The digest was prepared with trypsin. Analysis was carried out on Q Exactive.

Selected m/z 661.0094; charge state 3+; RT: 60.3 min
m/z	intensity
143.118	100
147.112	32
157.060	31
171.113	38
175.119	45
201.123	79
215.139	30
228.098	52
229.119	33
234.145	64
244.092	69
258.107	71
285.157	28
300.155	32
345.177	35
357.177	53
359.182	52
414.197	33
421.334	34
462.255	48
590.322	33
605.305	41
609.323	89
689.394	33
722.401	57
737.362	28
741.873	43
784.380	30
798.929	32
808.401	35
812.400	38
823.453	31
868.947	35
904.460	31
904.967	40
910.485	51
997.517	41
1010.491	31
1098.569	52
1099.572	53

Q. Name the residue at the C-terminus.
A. Lysine (K).

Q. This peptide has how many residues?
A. A total of 19 residues.

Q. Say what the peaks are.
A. y1 +K (147.112), y2 +S (234.145), y4 +VE (462.255), y5 +F (609.323), y6 +L (722.401), y7 +T (823.453), y8 +S (910.485), y9 +S (997.517), y10 +T (1098.569), b2 +AV (171.113), b3 +N (285.157), b4 +E (414.197), b8 (784.380), y3-H2O (345.177), a2 (143.118), internal-VT (201.123), internal-TL (215.139), internal-VE (229.119), internal-NE (244.092), internal-GEA (258.107), internal-ELG (300.155), internal-NEL (357.177), y10 M+1 (1099.572)

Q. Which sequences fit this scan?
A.
- AVNELGEAVTSSTLFVESK | 0.99

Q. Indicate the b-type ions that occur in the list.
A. b2, b3, b4 and b8.

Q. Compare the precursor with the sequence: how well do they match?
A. Taking 661.0090 as the calculated m/z, the error equals +0.6 ppm.

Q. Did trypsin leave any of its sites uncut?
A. The peptide contains none.